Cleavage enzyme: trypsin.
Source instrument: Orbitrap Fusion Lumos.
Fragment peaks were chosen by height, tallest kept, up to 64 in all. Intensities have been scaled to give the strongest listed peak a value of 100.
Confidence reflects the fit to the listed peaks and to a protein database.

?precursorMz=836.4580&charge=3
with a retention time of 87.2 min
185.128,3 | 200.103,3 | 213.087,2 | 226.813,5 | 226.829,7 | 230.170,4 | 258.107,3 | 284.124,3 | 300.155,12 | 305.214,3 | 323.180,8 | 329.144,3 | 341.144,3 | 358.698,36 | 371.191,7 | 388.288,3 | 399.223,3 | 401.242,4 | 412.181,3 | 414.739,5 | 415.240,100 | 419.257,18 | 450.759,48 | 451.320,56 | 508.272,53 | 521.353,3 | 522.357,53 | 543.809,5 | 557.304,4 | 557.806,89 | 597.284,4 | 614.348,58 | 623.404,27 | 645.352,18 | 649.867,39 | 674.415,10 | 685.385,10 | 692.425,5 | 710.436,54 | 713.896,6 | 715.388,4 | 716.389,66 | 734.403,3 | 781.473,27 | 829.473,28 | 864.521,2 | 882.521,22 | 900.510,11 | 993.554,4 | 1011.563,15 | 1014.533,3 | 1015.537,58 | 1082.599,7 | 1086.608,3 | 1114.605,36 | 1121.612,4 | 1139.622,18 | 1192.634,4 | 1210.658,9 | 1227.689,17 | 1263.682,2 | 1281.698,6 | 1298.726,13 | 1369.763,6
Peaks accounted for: no assignments
Peptide call: no peptide assigned